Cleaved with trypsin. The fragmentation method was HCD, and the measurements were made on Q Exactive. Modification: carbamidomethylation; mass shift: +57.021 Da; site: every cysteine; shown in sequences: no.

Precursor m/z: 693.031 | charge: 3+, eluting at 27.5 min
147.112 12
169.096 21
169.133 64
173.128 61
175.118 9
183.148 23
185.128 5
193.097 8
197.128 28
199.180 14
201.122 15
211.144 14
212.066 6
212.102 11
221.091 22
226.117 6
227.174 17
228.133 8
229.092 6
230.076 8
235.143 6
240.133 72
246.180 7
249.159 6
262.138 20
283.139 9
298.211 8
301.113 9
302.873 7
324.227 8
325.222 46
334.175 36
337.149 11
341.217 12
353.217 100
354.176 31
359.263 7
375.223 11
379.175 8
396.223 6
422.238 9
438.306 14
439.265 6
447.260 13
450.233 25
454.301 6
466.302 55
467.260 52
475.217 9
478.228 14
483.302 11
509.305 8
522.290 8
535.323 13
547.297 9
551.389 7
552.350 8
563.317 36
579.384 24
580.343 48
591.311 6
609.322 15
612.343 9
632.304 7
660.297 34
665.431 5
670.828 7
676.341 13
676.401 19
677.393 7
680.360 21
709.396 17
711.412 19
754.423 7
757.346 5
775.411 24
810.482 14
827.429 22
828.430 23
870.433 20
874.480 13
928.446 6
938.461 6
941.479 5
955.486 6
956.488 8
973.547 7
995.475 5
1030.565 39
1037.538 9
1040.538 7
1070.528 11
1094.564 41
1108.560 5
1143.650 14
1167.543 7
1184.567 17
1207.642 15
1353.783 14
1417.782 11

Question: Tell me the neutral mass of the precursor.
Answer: M = (m/z − 1.00728) × 3 = 2076.071 Da.

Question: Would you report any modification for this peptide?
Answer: Yes - oxidation on M16.

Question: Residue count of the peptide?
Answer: The peptide has 19 residues.

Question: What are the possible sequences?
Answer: PVYDGGAPIIGYVVEM[+15.9949]RPK
Estimated confidence: 90%
Alternative assignments: PVYDGGAPIIGYVVEMRP[+15.9949]K, 5%

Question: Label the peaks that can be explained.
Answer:
mz,ion
147.112,y1
169.133,a2
197.128,b2
475.217,b4
483.302,y4-CH4SO
547.297,y4
612.343,y5-CH4SO
632.304,a7
660.297,b7
676.341,y5
677.393,y12-CH4SO(2+)
709.396,y12(2+)
711.412,y6-CH4SO
757.346,b8
775.411,y6
810.482,y7-CH4SO
870.433,b9
874.480,y7
973.547,y8-CH4SO
1030.565,y9-CH4SO
1037.538,y8
1040.538,b11
1094.564,y9
1143.650,y10-CH4SO
1207.642,y10
1353.783,y12-CH4SO
1417.782,y12

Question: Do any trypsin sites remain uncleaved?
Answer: No missed cleavages.

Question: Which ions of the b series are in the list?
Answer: b2, b4, b7, b8, b9 and b11.

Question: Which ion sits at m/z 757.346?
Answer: The identity of the m/z 757.346 peak is b8: the first 8 residues (PVYDGGAP), charge 1+.